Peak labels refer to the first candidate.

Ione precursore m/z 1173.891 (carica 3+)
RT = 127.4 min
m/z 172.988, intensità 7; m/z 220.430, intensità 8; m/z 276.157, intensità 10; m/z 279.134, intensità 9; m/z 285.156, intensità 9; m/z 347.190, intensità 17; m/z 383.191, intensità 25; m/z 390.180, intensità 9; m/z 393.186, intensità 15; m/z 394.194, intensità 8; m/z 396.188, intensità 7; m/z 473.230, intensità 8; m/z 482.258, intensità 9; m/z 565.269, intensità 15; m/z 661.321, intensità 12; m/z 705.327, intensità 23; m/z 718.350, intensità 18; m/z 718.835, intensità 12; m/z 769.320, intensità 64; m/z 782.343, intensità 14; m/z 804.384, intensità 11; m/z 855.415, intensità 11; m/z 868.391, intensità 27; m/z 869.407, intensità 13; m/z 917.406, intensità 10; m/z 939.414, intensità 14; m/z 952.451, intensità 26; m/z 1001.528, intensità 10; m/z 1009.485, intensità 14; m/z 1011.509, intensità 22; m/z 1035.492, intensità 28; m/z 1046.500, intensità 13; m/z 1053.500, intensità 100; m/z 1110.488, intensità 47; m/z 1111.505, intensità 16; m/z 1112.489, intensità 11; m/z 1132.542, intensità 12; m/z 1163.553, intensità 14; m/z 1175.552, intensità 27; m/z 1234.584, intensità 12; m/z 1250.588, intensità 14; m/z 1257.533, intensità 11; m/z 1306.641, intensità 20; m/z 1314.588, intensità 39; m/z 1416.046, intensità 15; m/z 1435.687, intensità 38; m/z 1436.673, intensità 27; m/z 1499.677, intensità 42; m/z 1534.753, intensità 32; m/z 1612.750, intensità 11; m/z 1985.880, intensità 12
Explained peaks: 276.157 [y2] | 347.190 [y3] | 565.269 [y5] | 769.320 [y7] | 868.391 [y8] | 939.414 [y9] | 1110.488 [y11] | 1314.588 [y13] | 1499.677 [y15] | 1612.750 [y16] | 1985.880 [y20] | 393.186 [b4] | 782.343 [b7] | 952.451 [b9] | 1053.500 [b10] | 1306.641 [b13] | 1435.687 [b14] | 718.350 [b14²⁺] | 1534.753 [b15] | 705.327 [y7-CH4SO] | 1046.500 [y11-CH4SO] | 1250.588 [y13-CH4SO] | 1035.492 [b10-H2O] | 1132.542 [b11-H2O] | 285.156 [int(GNL)] | 383.191 [int(PGVE)] | 390.180 [int(GQGF)] | 482.258 [int(PGVEV)] | 661.321 [int(PEYGLT)]
Proposed peptides:
1. TPGHPEYGLTPGVEVTTGNLGQGFGNAVGM(ox)AM(ox)AEK (0.99)
Calculated monoisotopic mass: 3518.6446 Da
Share of listed intensity explained: 71%
Species: Aquifex aeolicus
Observed mass: 3518.651 Da

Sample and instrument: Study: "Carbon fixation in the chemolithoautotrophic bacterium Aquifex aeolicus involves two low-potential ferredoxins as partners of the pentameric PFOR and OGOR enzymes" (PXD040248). Sampled organism(s): Aquifex aeolicus. Conditions of this sample: strain: VF5; material: cells; medium: SME mineral medium with thiosulfate under H2/CO2; time: late exponential phase; extract: total protein extract (5% SDS), S-Trap digestion. Proteins were cut into peptides with trypsin. Instrument: Q Exactive, HCD.